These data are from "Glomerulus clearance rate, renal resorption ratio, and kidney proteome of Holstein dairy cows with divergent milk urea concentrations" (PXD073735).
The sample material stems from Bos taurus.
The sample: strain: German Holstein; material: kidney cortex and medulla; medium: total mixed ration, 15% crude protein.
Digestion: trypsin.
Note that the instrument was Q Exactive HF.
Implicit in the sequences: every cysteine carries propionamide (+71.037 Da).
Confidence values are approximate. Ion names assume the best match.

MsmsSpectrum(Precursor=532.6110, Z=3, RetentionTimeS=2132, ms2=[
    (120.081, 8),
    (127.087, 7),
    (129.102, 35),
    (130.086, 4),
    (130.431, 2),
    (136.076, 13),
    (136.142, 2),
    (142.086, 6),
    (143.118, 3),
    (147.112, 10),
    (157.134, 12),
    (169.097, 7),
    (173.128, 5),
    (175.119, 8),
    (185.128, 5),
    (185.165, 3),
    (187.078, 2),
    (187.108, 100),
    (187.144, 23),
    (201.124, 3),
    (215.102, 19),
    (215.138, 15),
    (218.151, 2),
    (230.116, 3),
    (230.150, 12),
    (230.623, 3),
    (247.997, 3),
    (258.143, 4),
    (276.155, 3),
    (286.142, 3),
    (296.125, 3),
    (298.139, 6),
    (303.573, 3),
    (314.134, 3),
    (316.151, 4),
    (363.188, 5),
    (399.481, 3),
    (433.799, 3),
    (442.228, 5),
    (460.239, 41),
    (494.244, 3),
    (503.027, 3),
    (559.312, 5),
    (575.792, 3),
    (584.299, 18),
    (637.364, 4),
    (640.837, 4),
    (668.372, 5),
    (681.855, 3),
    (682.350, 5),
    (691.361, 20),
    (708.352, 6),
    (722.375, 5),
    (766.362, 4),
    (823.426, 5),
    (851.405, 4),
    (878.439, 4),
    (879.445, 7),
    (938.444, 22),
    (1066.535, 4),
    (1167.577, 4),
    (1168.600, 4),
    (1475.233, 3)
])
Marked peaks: 129.10 y1-H2O, 130.09 y1-NH3, 136.08 immonium Y, 147.11 y1, 173.13 int. VT-CO, 187.11 a2, 187.14 int. TI-CO, 201.12 int. VT, 215.10 b2, 215.14 int. TI, 230.15 int. TK, 230.62 y4++, 258.14 y2-H2O, 276.16 y2, 296.13 int. PSE-H2O, 298.14 b3-H2O, 314.13 int. PSE, 316.15 b3, 363.19 y3, 442.23 y4-H2O, 460.24 y4, 559.31 y5, 575.79 y10-NH3++, 584.30 y10++, 640.84 y11++, 682.35 y12-H2O++, 691.36 y12++, 722.38 y6, 851.41 y7, 938.44 y8, 1066.54 y9, 1167.58 y10
Candidate: DVTITKSEYVPSEK (99%)
PTMs: none
Precursor mass error: +1.3 ppm
Bonds covered: 12 of 13
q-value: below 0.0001
Protein: Phytanoyl-CoA dioxygenase, peroxisomal (PHYH, O18778)
Residues: 103-116
Precursor neutral mass: 1594.811 Da